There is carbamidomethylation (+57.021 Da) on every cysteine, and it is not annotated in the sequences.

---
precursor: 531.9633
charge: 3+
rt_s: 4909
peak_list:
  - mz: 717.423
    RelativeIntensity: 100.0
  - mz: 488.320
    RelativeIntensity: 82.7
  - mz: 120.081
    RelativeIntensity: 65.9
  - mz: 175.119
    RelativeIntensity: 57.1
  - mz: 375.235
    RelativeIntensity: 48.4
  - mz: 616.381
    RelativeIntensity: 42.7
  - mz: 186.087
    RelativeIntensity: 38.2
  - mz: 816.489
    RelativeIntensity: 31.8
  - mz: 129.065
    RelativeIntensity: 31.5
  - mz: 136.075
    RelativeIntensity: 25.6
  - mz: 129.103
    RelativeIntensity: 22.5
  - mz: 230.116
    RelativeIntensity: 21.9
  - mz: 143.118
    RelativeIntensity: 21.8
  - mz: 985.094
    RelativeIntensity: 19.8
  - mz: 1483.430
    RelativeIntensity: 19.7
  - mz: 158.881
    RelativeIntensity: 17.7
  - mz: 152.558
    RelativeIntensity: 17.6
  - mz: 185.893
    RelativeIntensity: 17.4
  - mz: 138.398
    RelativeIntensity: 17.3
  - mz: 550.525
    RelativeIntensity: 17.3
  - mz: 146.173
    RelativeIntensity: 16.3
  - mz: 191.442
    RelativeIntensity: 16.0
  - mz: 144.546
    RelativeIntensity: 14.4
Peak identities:
ion	m/z
y6	717.423
y4	488.320
imm F	120.081
y1	175.119
y3	375.235
y5	616.381
b3	186.087
y7	816.489
b2	129.065
int(TQ)	230.116
Candidates:
- GAGQFFGLVTQLTVR (0.99)
PTMs: none | Elemental formula: C73H116N20O20 | Monoisotopic mass: 1592.8675 Da | Bond coverage: 8 of 14 | From protein: FAD-binding PCMH-type domain-containing protein (ASPBRDRAFT_46593, A0A1L9U9V7) | Location: 193-207 | Protein's organism: Aspergillus brasiliensis | Precursor neutral mass: 1592.868 Da | Residues whose order the peaks leave open: G1-A2, Q4-L8, T13-V14

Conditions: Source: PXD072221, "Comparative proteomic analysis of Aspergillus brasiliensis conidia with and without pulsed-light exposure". This one is from Aspergillus brasiliensis CBS 101740. Sample details: strain: CBS 101740; material: conidia; treatment: untreated control; dose: 0 J/cm2. Digestion protease: trypsin. Data acquired on Q Exactive HF.